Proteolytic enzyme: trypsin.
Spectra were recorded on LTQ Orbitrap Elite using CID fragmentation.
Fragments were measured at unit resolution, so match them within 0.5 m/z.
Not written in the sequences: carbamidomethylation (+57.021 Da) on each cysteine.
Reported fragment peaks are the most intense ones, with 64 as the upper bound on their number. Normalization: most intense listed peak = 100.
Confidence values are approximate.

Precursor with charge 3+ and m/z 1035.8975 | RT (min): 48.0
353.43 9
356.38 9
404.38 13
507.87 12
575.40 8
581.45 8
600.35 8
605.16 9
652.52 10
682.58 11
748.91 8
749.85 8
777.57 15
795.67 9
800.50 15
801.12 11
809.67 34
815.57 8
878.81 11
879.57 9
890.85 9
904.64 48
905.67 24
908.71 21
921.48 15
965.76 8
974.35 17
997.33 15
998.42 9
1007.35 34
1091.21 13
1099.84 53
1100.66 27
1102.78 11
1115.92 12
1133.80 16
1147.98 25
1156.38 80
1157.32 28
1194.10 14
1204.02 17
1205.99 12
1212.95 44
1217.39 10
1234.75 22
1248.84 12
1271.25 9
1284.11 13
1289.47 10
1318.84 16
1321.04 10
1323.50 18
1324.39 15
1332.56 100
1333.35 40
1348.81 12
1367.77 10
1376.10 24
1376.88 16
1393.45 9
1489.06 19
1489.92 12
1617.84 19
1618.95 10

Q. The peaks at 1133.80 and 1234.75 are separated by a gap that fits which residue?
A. Peak-to-peak difference 100.95; matches threonine (T), residue mass 101.05.

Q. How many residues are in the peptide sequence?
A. Number of residues: 35.

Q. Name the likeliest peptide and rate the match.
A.
#1 VAGGASPAALIGKPAGGLPATNTTQGSSAVVVSAK	0.99

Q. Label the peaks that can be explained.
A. y4 (404.38) | y10 (904.64) | y12 (1133.80) | y13 (1234.75) | y14 (1348.81) | y17 (1617.84) | y17^2 (809.67) | y22^2 (1007.35) | y24^2 (1099.84) | y25^2 (1156.38) | y26^2 (1212.95) | y28^2 (1284.11) | y29^2 (1332.56) | b5 (356.38) | b9 (682.58) | b10 (795.67) | b11 (908.71) | b12 (965.76) | b16 (1318.84) | b18 (1489.06) | b28^2 (1217.39) | b10-H2O (777.57) | y30^2 or b17 (1376.10) | y10 13C (905.67) | b18 13C (1489.92) | y17 13C (1618.95)

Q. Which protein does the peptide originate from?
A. La-related protein Larp4B (Larp4B, Q9I7T7), residues 1448 to 1482.

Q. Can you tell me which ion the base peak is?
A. m/z 1332.56 represents y29^2, namely the last 29 residues (PAALIGKPAGGLPATNTTQGSSAVVVSAK), charge 2+.